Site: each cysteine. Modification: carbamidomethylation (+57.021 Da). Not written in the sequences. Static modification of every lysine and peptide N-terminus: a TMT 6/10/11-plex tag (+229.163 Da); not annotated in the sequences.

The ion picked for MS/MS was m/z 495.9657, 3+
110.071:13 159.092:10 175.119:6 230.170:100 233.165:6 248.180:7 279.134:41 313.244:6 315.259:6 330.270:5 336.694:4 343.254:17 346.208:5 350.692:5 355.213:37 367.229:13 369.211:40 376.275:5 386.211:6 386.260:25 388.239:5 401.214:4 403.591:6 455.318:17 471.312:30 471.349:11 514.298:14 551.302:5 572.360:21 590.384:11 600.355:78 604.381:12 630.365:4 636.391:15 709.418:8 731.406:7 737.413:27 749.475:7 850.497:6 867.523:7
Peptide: LQEHLKPY
Chance of being right: 0.99
Other candidates: none close
Mods: only the fixed ones; Matched intensity: 69%; Backbone bonds with an ion: 6 of 7; Neutral mass: 1484.875 Da; Specificity: one end was not made by the enzyme
Fragment assignments:
230.170 whole tag
600.355 b3
279.134 y2
369.211 b4 2+
471.312 b2
737.413 b4
572.360 a3
343.254 b1
455.318 KP internal
636.391 y3
110.071 imm H
604.381 b6 2+
471.349 LK internal
709.418 a4
749.475 y4
850.497 b5
315.259 a1

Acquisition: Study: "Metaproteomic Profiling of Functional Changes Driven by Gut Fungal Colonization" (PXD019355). Organism: Mus musculus. Sample details: material: jejunal tissue. The proteins had been digested by trypsin. The instrument was Orbitrap Fusion Lumos, and the fragmentation method was HCD.